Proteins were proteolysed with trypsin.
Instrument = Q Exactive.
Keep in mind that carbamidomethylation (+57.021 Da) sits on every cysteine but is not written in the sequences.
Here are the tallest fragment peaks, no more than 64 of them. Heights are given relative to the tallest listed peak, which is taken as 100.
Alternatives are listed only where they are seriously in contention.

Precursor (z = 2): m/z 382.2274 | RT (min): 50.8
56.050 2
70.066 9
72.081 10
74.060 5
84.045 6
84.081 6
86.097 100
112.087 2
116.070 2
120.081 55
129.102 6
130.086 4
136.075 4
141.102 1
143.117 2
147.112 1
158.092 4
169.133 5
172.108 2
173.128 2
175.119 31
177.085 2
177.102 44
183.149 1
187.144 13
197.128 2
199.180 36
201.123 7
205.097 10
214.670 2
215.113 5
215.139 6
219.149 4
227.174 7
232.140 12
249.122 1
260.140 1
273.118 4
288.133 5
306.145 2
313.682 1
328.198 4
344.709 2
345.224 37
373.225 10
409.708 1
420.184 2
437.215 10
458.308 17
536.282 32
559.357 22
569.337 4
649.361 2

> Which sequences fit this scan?
GFTIIGR
Assignment confidence: 0.99
Runners-up: nothing close

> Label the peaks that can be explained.
175.119 -> y1, 232.140 -> y2, 345.224 -> y3, 458.308 -> y4, 559.357 -> y5, 205.097 -> b2, 306.145 -> b3, 158.092 -> y1-NH3, 215.113 -> y2-NH3, 328.198 -> y3-NH3, 344.709 -> y6-H2O(2+), 288.133 -> b3-H2O, 177.102 -> a2, 373.225 -> p-H2O(2+), 187.144 -> int. TI-CO, 197.128 -> int. TI-H2O, 199.180 -> int. II-CO, 215.139 -> int. TI, 227.174 -> int. II, 249.122 -> int. FT, 74.060 -> Imm-T, 86.097 -> Imm-L/I, 112.087 -> Imm-R-NH3, 120.081 -> Imm-F

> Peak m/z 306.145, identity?
What appears at m/z 306.145 is b3, namely the first 3 residues (GFT), charge 1+.

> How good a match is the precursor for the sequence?
The calculated value is m/z 382.2267, and the resulting error is +1.9 ppm.